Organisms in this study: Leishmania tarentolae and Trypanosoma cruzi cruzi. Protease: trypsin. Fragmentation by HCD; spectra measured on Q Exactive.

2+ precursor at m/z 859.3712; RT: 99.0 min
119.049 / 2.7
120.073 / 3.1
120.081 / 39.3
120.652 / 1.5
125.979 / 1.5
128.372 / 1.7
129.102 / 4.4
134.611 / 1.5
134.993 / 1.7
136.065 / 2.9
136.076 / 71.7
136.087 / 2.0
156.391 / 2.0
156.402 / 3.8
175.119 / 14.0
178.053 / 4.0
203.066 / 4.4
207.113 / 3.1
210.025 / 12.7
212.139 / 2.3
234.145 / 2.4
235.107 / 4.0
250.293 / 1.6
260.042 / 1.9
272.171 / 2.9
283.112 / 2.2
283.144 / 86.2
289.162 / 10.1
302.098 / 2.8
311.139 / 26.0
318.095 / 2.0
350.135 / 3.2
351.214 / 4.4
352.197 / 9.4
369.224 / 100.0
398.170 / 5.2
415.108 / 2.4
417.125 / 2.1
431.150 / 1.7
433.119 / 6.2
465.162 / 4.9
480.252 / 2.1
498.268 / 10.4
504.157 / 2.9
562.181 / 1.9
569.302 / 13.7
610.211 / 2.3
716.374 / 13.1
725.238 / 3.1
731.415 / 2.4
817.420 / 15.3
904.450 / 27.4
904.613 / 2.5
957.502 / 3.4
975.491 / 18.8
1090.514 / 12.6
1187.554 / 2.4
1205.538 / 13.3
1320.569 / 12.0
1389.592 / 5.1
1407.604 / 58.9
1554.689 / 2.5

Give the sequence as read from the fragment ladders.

Taking the precursor at m/z 859.3712 with its charge of 2+, we get a neutral mass of 1716.728 Da.

y-ion ladder, read starting at the C-terminus, from H2O plus a proton (19.018):
y1 175.119: +156.101 = R
y2 272.171: +97.052 = P
y3 369.224: +97.053 = P
y4 498.268: +129.044 = E
y5 569.302: +71.034 = A
y6 716.374: +147.072 = F
y7 817.420: +101.046 = T
y8 904.450: +87.030 = S
y9 975.491: +71.041 = A
y10 1090.514: +115.023 = D
y11 1205.538: +115.024 = D
y12 1320.569: +115.031 = D
y13 1407.604: +87.035 = S
From the final y ion to the whole peptide (MH+): 310.13 = possibly F + Y (order not shown)

b series | from N-terminus | start H+ (1.007):
b2 311.139: +310.132 = possibly F + Y (order not shown)
b3 398.170: +87.031 = S

What the steps support is <gap 310.132>SDDDASTFAEPPR; they leave the rest open.

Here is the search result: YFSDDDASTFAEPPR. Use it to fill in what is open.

310.132: YF, 310.132 by calculation
Peptide mass: 1716.727 Da (calculated).

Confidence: almost certain, 99%
Peak assignments:
369.224 y3
283.144 a2
136.076 immonium Y
1407.604 y13
120.081 immonium F
904.450 y8
311.139 b2
975.491 y9
817.420 y7
175.119 y1
569.302 y5
1205.538 y11
716.374 y6
1090.514 y10
1320.569 y12
498.268 y4
352.197 y3-NH3
433.119 int. SDDD
398.170 b3
1389.592 y13-H2O
465.162 int. FSDD
351.214 y3-H2O
203.066 int. SD
235.107 int. FS
350.135 int. FSD
725.238 b6-H2O
207.113 int. FS-CO
272.171 y2
302.098 int. DDA
610.211 b5-H2O
417.125 int. DDDA
480.252 y4-H2O
318.095 int. SDD